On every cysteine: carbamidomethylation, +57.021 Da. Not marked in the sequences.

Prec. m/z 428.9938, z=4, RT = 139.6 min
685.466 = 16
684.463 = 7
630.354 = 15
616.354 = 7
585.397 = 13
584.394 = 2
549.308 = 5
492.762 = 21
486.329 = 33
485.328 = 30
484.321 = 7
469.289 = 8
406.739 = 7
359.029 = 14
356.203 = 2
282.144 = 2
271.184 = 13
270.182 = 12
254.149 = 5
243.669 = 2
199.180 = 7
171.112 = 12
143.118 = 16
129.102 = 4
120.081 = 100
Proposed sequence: RQALFLGDIVDRGPR [good, 90%]
Calculated monoisotopic mass: 1711.9482 Da | Share of listed intensity explained: 50% | Cleavages seen: 5 of 14 | Organism: Pseudomonas putida
Fragment matches:
- 406.739: y7 2+
- 492.762: y9 2+
- 549.308: y10 2+
- 356.203: b3
- 469.289: b4
- 616.354: b5
- 143.118: int LG-CO
- 171.112: int LG
- 120.081: immonium F

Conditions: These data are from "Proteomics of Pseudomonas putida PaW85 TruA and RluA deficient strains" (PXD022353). This sample is of Pseudomonas putida KT2440 origin. Sample details: strain: PaW85 (KT2440 isogenic); material: whole cells; genotype: wild type; medium: M9 glucose + casamino acids; time: mid-log phase. Proteins were digested with trypsin. Tandem mass spectra were obtained on LTQ Orbitrap XL.